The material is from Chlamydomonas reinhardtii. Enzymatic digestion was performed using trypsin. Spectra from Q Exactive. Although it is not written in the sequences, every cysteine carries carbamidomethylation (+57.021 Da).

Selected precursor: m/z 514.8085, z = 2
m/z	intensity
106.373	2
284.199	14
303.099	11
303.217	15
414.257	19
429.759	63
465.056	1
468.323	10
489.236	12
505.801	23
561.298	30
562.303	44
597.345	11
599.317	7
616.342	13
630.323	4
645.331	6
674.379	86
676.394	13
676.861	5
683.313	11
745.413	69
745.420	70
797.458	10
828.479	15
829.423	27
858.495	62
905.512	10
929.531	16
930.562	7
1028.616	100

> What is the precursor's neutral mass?
Multiplying (m/z − 1.00728) by 2 gives a neutral mass of 1027.602 Da.

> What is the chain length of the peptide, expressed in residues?
Residues: 9.

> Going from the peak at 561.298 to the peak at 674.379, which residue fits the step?
The residue matching the gap of 113.081 is leucine or isoleucine (L/I), residue mass 113.084.

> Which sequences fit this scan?
#1 VAIAIEEKR (confident)

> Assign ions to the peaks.
prec = 1028.616, y5 = 674.379, y6 = 745.420, y7^2 = 429.759, y7 = 858.495, y4 = 561.298, prec-18^2 = 505.801, y8 = 929.531, y2 = 303.217, b3 = 284.199, b5 = 468.323